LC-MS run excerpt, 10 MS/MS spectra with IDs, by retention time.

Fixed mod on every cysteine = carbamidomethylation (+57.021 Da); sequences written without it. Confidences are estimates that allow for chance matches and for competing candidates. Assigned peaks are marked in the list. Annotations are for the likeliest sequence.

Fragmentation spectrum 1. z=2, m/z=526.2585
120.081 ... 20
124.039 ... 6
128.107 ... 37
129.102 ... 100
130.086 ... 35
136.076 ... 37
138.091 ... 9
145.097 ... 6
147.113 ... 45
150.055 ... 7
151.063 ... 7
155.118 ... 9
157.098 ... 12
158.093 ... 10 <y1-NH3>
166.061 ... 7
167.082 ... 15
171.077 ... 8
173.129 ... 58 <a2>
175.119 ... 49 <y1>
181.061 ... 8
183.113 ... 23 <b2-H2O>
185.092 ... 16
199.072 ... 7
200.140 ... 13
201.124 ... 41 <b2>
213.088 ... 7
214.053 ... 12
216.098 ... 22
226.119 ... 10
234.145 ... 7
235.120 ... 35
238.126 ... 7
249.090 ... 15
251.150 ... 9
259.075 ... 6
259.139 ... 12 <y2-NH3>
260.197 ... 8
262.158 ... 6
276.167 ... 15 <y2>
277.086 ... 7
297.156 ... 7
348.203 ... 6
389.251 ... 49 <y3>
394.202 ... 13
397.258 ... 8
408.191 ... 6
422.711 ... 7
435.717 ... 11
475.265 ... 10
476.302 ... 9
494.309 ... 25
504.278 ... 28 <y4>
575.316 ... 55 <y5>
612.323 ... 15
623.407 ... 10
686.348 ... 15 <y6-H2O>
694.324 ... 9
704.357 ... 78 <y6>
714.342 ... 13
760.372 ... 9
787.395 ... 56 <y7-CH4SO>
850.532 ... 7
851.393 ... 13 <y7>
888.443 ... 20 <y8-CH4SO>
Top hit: VTM[Oxidation]EADITR
Estimated probability: 99%
Other candidates: none in contention

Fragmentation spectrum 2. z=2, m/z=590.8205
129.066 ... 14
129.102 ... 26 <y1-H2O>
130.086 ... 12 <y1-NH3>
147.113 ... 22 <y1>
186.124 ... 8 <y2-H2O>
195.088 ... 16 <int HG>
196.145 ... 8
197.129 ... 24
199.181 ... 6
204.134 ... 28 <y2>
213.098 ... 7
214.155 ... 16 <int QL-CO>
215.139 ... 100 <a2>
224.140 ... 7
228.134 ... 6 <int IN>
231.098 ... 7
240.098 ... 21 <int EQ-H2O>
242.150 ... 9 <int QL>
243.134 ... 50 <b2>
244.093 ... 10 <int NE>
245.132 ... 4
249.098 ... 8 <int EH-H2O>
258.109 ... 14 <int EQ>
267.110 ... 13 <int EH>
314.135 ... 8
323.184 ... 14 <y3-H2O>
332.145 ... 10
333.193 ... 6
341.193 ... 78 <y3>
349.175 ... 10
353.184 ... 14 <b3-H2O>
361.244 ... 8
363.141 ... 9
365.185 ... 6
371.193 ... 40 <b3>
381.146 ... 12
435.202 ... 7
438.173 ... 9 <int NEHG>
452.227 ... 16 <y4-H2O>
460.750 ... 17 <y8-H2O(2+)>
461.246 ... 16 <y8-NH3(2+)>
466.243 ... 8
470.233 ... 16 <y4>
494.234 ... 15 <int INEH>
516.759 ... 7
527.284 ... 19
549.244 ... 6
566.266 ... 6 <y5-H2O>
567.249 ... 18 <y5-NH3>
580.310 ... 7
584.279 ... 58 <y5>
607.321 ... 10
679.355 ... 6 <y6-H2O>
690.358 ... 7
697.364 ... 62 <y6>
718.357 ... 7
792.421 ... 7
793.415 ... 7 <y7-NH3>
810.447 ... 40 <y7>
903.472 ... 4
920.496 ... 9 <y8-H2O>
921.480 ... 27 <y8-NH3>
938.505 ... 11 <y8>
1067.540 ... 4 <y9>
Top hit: LEQLINEHGK
Estimated probability: 99%
Other candidates: none in contention

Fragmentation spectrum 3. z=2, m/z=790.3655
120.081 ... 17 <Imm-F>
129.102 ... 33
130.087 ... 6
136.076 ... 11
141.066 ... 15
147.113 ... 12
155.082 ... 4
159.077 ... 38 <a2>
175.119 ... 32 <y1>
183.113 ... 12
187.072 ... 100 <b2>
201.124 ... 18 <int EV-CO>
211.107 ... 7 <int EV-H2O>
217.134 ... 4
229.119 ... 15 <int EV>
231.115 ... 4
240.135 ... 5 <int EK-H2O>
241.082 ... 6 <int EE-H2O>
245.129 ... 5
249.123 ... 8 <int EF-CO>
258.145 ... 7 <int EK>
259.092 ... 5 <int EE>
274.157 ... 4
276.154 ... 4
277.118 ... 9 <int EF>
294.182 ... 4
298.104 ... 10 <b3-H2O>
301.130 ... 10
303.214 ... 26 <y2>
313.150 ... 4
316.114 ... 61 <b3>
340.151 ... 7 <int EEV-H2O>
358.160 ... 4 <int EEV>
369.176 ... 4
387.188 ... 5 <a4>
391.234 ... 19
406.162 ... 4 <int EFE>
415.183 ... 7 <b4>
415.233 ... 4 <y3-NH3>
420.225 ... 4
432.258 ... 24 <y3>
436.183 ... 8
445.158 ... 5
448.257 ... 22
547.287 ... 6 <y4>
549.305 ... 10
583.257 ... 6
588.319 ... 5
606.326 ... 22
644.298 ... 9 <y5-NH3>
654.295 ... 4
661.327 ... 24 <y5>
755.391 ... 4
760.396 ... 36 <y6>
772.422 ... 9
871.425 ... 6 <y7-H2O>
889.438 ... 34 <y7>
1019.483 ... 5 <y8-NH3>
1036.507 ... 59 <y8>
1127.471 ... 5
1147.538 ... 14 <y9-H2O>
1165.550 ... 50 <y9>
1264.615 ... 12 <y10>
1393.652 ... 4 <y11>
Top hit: GEEVEFEVNDEKR
Estimated probability: 99%
Other candidates: none in contention

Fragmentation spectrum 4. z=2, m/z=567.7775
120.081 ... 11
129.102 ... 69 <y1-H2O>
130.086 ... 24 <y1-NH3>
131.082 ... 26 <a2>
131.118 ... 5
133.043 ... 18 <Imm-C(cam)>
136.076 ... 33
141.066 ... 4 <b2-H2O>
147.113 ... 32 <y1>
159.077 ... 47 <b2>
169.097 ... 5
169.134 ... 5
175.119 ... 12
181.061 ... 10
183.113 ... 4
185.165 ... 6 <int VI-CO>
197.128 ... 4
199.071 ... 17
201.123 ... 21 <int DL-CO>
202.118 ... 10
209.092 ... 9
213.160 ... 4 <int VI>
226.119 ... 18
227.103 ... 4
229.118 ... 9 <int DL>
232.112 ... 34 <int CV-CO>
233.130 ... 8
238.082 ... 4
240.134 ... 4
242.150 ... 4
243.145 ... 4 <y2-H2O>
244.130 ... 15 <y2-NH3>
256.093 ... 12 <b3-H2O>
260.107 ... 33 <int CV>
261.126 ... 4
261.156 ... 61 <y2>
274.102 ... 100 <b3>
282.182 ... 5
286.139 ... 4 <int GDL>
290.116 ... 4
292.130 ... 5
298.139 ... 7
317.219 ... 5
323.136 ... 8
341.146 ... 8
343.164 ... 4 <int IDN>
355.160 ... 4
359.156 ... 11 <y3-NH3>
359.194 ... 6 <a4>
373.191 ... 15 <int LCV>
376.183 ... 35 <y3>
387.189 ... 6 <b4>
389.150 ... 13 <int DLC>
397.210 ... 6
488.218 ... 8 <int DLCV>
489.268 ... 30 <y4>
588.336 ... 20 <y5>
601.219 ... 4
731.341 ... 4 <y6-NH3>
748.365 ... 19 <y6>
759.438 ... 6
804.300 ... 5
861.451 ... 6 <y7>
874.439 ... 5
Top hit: TGDLCVIDNK
Estimated probability: 99%
Other candidates: none in contention

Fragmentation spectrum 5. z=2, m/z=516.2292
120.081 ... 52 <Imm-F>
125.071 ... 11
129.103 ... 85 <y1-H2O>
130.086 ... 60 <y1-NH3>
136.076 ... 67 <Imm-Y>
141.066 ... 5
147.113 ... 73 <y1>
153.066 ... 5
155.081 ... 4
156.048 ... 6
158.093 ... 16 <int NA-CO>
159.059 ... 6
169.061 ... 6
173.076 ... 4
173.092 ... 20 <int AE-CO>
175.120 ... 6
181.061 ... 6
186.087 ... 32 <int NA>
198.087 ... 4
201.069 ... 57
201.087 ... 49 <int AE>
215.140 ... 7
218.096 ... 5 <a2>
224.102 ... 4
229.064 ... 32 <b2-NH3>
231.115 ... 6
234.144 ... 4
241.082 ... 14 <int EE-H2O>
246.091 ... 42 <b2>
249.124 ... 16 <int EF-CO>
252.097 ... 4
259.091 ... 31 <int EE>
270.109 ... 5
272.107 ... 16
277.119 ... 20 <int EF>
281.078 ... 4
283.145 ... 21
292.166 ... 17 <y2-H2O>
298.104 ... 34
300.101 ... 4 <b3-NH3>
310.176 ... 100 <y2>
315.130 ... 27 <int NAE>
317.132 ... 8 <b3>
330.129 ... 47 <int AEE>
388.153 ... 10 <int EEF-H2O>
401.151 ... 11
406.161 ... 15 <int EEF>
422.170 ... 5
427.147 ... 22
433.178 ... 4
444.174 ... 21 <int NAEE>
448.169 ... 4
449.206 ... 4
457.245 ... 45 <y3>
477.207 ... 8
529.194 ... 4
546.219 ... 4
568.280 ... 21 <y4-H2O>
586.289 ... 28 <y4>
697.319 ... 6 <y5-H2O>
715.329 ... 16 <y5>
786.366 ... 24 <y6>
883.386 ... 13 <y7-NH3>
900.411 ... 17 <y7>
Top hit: MNAEEFYK
Estimated probability: 99%
Other candidates: none in contention

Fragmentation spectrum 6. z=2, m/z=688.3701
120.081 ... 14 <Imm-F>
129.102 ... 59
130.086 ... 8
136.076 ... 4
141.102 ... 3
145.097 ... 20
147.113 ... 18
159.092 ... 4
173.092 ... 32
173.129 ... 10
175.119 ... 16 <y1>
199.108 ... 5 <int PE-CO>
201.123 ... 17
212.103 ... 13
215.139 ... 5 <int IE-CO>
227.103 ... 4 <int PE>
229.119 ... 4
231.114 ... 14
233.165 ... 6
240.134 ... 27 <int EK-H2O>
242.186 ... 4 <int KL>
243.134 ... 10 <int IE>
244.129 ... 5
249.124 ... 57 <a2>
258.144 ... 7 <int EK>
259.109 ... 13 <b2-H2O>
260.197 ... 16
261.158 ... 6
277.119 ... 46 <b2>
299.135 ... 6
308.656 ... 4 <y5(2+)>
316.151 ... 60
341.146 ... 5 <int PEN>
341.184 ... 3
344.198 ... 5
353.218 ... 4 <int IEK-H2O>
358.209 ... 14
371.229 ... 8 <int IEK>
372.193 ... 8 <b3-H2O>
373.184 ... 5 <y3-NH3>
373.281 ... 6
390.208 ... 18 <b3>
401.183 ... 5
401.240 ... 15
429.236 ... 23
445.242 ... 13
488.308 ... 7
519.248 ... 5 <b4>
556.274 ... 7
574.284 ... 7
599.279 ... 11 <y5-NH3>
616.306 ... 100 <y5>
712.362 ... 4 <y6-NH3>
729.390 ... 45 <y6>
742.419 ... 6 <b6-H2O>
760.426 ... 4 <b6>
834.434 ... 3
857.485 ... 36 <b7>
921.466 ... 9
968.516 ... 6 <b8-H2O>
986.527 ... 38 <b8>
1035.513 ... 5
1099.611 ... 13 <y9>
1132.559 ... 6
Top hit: EFIEKLPENTR
Estimated probability: 90%
Other candidates: none in contention
Likely interfering peptide: TAAPNSFIESPNK, 2+, precursor 688.35. Ions: y1 147.11, b2 173.09, b3 244.13, y2 261.16, b4 341.18, y3 358.21, y4 445.24, y5 574.28, y7 834.43, y8 921.47, y9 1035.51, y10 1132.56

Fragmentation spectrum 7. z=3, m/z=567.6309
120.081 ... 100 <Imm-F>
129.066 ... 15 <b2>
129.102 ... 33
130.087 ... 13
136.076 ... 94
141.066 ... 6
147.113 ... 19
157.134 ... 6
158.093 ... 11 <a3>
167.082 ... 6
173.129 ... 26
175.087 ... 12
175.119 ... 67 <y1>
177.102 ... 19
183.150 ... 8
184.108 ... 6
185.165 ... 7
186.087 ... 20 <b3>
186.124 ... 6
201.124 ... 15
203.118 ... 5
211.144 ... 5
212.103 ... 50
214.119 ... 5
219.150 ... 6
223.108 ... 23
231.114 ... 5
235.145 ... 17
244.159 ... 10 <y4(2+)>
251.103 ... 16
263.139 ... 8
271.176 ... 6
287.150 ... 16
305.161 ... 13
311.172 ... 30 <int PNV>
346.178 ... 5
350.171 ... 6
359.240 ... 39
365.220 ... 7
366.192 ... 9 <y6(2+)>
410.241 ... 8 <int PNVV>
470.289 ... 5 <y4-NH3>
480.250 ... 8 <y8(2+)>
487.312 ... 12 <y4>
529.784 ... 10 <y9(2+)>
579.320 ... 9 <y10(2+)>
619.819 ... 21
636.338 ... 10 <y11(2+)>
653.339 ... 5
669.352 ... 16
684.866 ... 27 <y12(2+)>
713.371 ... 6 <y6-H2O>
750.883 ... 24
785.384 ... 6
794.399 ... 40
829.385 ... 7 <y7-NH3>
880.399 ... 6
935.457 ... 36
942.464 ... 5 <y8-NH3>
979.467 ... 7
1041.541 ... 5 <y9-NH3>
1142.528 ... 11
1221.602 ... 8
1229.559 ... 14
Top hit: GAGFPNVVIDEDGVRR
Estimated probability: 99%
Other candidates: none in contention

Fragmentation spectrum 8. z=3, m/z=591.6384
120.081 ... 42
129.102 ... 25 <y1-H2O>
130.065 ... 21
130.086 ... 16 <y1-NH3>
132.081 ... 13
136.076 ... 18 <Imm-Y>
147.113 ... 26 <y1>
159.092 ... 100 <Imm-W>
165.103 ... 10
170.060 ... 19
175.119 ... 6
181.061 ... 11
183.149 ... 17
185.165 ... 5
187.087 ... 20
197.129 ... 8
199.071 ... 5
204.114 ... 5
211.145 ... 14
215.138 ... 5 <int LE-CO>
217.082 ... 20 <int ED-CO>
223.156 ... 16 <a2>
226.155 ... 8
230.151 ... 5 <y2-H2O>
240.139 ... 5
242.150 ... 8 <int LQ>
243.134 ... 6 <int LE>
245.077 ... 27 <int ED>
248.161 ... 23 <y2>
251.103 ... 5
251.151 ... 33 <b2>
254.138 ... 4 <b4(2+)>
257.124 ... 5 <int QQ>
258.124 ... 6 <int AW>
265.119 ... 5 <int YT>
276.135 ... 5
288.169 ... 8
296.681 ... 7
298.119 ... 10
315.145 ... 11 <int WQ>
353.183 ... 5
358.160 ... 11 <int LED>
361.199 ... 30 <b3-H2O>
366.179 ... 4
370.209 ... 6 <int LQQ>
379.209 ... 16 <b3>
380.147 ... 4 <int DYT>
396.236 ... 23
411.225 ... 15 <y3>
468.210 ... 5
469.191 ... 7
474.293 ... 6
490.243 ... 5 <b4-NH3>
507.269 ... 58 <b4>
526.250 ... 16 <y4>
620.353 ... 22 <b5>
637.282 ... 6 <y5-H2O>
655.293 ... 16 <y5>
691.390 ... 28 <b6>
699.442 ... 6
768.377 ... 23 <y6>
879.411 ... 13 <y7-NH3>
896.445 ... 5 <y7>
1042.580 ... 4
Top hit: HLQQIAWQLEDYTK
Estimated probability: 99%
Other candidates: none in contention

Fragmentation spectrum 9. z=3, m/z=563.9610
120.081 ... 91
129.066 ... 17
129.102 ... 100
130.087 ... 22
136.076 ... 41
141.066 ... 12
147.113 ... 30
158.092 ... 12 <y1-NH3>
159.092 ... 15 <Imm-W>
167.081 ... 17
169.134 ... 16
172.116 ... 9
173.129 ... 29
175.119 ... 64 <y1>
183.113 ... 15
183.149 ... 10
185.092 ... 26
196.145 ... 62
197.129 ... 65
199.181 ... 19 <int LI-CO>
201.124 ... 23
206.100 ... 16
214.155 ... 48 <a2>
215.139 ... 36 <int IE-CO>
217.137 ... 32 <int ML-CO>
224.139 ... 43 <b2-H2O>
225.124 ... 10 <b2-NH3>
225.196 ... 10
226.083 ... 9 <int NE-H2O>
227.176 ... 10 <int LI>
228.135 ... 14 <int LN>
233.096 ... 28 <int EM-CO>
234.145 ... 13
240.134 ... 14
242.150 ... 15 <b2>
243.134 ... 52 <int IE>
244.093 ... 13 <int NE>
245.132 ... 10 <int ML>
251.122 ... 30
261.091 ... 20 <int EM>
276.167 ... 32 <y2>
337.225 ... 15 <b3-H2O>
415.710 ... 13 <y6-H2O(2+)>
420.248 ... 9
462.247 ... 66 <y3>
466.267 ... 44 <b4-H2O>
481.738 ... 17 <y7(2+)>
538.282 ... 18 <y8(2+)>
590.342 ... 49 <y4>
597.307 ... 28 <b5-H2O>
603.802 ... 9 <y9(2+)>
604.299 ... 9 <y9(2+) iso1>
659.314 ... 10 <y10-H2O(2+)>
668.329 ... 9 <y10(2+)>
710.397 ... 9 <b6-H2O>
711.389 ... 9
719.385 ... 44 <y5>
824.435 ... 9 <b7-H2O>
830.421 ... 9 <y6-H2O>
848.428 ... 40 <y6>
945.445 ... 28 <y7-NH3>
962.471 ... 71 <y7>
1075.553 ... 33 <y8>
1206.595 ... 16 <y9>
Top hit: QLIEMLNEEKWTR
Estimated probability: 99%
Other candidates: none in contention

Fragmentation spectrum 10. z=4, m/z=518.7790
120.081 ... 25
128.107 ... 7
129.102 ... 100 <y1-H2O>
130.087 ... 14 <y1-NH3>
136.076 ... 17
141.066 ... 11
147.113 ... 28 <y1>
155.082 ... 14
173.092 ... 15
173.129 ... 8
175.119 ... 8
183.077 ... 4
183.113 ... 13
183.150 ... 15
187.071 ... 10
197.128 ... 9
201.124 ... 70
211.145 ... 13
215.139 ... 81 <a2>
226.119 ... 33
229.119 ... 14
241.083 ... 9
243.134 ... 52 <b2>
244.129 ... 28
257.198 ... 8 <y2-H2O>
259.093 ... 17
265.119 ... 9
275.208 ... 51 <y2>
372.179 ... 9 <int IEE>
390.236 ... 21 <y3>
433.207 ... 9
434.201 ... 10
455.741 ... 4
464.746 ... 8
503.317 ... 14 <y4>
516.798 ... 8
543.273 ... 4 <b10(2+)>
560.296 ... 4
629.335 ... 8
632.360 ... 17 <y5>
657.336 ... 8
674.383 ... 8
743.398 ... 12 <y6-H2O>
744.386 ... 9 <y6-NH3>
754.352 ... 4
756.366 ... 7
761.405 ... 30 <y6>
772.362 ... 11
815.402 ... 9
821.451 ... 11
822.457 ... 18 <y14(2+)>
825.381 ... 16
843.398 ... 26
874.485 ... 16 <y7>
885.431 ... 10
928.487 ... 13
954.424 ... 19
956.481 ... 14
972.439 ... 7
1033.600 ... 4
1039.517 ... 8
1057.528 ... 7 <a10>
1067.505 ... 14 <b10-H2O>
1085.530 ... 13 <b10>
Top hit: IEADADRLNSLIEEIDKK
Estimated probability: 99%
Other candidates: none in contention

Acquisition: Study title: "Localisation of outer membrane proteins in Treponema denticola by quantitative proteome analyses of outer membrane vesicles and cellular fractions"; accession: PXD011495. Biological source: Treponema denticola ATCC 35405. Experimental condition: strain: ATCC 35405. Protease for the digest: trypsin. Recorded with HCD fragmentation (instrument: Q Exactive).